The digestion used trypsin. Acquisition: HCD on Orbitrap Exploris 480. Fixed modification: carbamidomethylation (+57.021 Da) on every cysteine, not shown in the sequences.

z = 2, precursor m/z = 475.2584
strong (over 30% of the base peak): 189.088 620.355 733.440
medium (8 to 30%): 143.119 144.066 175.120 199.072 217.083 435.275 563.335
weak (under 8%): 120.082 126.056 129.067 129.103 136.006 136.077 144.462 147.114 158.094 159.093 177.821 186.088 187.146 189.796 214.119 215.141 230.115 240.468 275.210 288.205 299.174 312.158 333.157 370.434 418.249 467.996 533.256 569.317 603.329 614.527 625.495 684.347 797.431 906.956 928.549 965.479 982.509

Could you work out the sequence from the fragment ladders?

The precursor's neutral mass is 948.502 Da, given m/z 475.2584 and charge 2+.

The y ladder begins at 19.018 (water plus a proton) and is read from the C-terminus:
y1 175.120: +156.102 = R
y2 288.205: +113.085 = L/I
y3 435.275: +147.070 = F
y4 563.335: +128.060 = Q
y5 620.355: +57.020 = G
y6 733.440: +113.085 = L/I
Difference between MH+ and the last y ion: 216.07 = tentatively D + T, or E + S, order unknown

Together the steps give (216.07 Da)LGQFLR, with each open stretch written as its mass. Mass does not tell L from I, so L stands for either.

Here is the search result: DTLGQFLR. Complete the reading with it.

The gap of 216.07 is DT, calculated 216.075.
Calculated mass 948.503 Da; observed 948.502 Da.

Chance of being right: 99%
Identified fragments:
* 620.36 = y5
* 733.44 = y6
* 189.09 = a2
* 217.08 = b2
* 175.12 = y1
* 199.07 = b2-H2O
* 435.28 = y3
* 563.34 = y4
* 603.33 = y5-NH3
* 299.17 = internal LGQ
* 288.21 = y2
* 312.16 = b3-H2O
* 187.15 = internal TL-CO
* 186.09 = internal GQ
* 215.14 = internal TL
* 333.16 = internal GQF
* 158.09 = y1-NH3
* 418.25 = y3-NH3
* 120.08 = imm(F)